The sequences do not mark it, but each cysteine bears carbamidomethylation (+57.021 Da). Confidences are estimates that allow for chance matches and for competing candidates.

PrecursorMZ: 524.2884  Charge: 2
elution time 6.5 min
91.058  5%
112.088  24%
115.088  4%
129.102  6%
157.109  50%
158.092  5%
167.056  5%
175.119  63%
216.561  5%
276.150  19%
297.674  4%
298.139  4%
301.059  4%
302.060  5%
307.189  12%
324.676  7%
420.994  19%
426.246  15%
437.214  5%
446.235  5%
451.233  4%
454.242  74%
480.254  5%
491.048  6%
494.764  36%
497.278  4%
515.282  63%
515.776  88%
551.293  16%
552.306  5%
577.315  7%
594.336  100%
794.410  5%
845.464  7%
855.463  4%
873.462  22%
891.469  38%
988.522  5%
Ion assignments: 175.119 y1, 497.278 y4, 594.336 y5, 297.674 y5²⁺, 794.410 y7, 891.469 y8, 446.235 y8²⁺, 454.242 b4, 551.293 b5, 276.150 b5²⁺, 324.676 b6²⁺, 873.462 b8, 157.109 y1-H2O, 158.092 y1-NH3, 480.254 y4-NH3, 577.315 y5-NH3, 307.189 b3-H2O, 437.214 b4-NH3, 426.246 a4, 845.464 a8, 515.282 p-H2O²⁺, 515.776 p-NH3²⁺, 298.139 PAE internal, 112.088 immonium R-NH3
Ranking:
1. RPAEPPPQR | 99%
Formula: C45H74N16O13
Theoretical neutral mass: 1046.5621 Da
Precursor mass error: +0.1 ppm
Intensity explained: 85%
Cleavages seen: 6 of 8
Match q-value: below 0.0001
Observed mass: 1046.562 Da

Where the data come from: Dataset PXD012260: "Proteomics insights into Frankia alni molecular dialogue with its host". Source species: Frankia alni ACN14a. Recorded for this sample: strain: ACN14a. The digesting enzyme was trypsin. What were the spectra measured on? Q Exactive.